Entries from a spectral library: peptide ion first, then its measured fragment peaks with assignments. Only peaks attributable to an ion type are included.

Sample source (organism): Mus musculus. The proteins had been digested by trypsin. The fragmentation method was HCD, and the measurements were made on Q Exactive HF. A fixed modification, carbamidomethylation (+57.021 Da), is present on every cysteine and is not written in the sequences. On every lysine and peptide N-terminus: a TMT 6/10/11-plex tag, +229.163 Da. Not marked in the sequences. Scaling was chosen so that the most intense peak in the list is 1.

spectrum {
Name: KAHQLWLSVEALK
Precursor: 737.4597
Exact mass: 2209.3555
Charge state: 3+
mass/charge RelativeIntensity label
101.071 0.049 imm Q
102.055 0.062 imm E
110.072 0.194 imm H
159.092 0.088 imm W
159.113 0.039 internal-SV-CO
187.108 0.030 internal-SV
201.123 0.027 internal-LS
214.155 0.024 internal-QL-CO
230.170 0.688 intact tag
242.150 0.027 internal-QL
272.176 0.040 internal-LW-CO
294.218 0.031 b1^2+
300.155 0.034 internal-VEA
300.170 0.034 internal-LW
316.150 0.024 internal-SVE
329.736 0.056 b2^2+
376.275 0.611 y1
387.187 0.029 internal-SVEA
398.265 0.342 b3^2+
462.295 1.000 b4^2+
489.359 0.241 y2
518.837 0.690 b5^2+
559.433 0.024 a1
560.397 0.291 y3
587.428 0.110 b1
611.876 0.275 b6^2+
658.465 0.075 b2
668.419 0.123 b7^2+
671.429 0.053 y4-H2O
689.440 0.240 y4
702.929 0.161 b8-H2O^2+
711.934 0.076 b8^2+
767.530 0.041 a3
788.507 0.123 y5
795.524 0.117 b3
825.990 0.037 b10^2+
875.540 0.320 y6
923.582 0.092 b4
988.624 0.164 y7
1036.670 0.041 b5
1174.703 0.075 y8
1287.785 0.027 y9
}
Confidence: confident

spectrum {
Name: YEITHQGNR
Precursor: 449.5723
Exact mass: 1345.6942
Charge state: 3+
mass/charge RelativeIntensity label
101.071 0.021 imm Q
102.055 0.073 imm E
110.072 1.000 imm H
112.087 0.078 imm R-NH3
136.076 0.106 imm Y
157.108 0.013 y1-H2O
158.092 0.064 y1-NH3
175.119 0.272 y1
211.119 0.014 internal-TH-CO
221.104 0.018 internal-TH-H2O
230.170 0.425 intact tag
239.114 0.037 internal-TH
266.124 0.026 internal-HQ
272.135 0.030 y2-NH3
289.161 0.022 y2
306.154 0.040 y5^2+
323.146 0.013 internal-HQG
329.156 0.026 y3-NH3
346.183 0.127 y3
365.239 0.047 a1
393.233 0.142 b1
456.231 0.046 y4-H2O
457.215 0.101 y4-NH3
474.242 0.215 y4
494.281 0.095 a2
522.276 0.472 b2
607.364 0.058 a3
611.300 0.101 y5
635.360 0.124 b3
708.412 0.033 a4
712.347 0.044 y6
718.396 0.075 b4-H2O
736.407 0.077 b4
}
Confidence: confident